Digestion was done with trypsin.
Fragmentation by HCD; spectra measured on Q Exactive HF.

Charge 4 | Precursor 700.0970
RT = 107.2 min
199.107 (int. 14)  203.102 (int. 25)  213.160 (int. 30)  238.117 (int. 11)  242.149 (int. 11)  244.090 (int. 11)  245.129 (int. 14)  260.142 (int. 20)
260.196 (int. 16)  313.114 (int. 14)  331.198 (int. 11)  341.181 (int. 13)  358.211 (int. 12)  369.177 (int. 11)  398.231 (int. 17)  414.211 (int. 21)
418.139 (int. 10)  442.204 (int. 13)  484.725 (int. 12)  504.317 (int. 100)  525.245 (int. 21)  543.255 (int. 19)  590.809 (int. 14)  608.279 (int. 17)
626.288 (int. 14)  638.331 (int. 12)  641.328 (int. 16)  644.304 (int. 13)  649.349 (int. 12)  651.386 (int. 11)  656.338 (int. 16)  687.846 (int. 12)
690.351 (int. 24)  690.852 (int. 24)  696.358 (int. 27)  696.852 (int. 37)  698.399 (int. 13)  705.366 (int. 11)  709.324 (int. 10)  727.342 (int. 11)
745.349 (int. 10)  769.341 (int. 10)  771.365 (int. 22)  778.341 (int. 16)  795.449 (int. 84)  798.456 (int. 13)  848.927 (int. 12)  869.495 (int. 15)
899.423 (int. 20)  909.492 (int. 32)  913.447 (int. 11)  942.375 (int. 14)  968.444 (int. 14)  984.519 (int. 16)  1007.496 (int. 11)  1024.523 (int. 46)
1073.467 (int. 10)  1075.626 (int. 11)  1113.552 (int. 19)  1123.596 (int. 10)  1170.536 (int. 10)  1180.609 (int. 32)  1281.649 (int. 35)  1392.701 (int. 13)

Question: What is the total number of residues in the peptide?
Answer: 25 residues in total.

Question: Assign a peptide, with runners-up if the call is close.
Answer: {"TTPTGWTLDQC(pam)IQTGVDNPGHPFIK": "99%"}

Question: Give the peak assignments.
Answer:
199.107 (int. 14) [int(TP)]  203.102 (int. 25) [b2]  213.160 (int. 30) [?]  238.117 (int. 11) [?]  242.149 (int. 11) [int(IQ)]  244.090 (int. 11) [int(DQ)]  245.129 (int. 14) [int(PF)]  260.142 (int. 20) [?]
260.196 (int. 16) [y2]  313.114 (int. 14) [?]  331.198 (int. 11) [?]  341.181 (int. 13) [?]  358.211 (int. 12) [int(PFI)]  369.177 (int. 11) [?]  398.231 (int. 17) [y7 2+]  414.211 (int. 21) [?]
418.139 (int. 10) [int(DQC(pam))]  442.204 (int. 13) [?]  484.725 (int. 12) [?]  504.317 (int. 100) [y4]  525.245 (int. 21) [?]  543.255 (int. 19) [int(PTGWT)]  590.809 (int. 14) [y11 2+]  608.279 (int. 17) [?]
626.288 (int. 14) [b6-H2O]  638.331 (int. 12) [?]  641.328 (int. 16) [y12 2+]  644.304 (int. 13) [b6]  649.349 (int. 12) [int(PGHPFI)]  651.386 (int. 11) [?]  656.338 (int. 16) [int(PTGWTL)]  687.846 (int. 12) [?]
690.351 (int. 24) [?]  690.852 (int. 24) [?]  696.358 (int. 27) [y13-H2O 2+]  696.852 (int. 37) [y13-NH3 2+]  698.399 (int. 13) [y6]  705.366 (int. 11) [y13 2+]  709.324 (int. 10) [?]  727.342 (int. 11) [b7-H2O]
745.349 (int. 10) [b7]  769.341 (int. 10) [?]  771.365 (int. 22) [?]  778.341 (int. 16) [?]  795.449 (int. 84) [y7]  798.456 (int. 13) [?]  848.927 (int. 12) [y15 2+]  869.495 (int. 15) [?]
899.423 (int. 20) [?]  909.492 (int. 32) [y8]  913.447 (int. 11) [?]  942.375 (int. 14) [?]  968.444 (int. 14) [?]  984.519 (int. 16) [?]  1007.496 (int. 11) [y9-NH3]  1024.523 (int. 46) [y9]
1073.467 (int. 10) [?]  1075.626 (int. 11) [?]  1113.552 (int. 19) [?]  1123.596 (int. 10) [y10]  1170.536 (int. 10) [?]  1180.609 (int. 32) [y11]  1281.649 (int. 35) [y12]  1392.701 (int. 13) [y13-NH3]

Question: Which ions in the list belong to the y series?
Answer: y2, y4, y6, y7, y8, y9, y10, y11, y12, y13 and y15.

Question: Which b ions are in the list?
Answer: b2, b6 and b7.

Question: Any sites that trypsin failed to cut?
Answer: No, none.

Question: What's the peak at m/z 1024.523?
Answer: m/z 1024.523 is y9: the last 9 residues (DNPGHPFIK), charge 1+.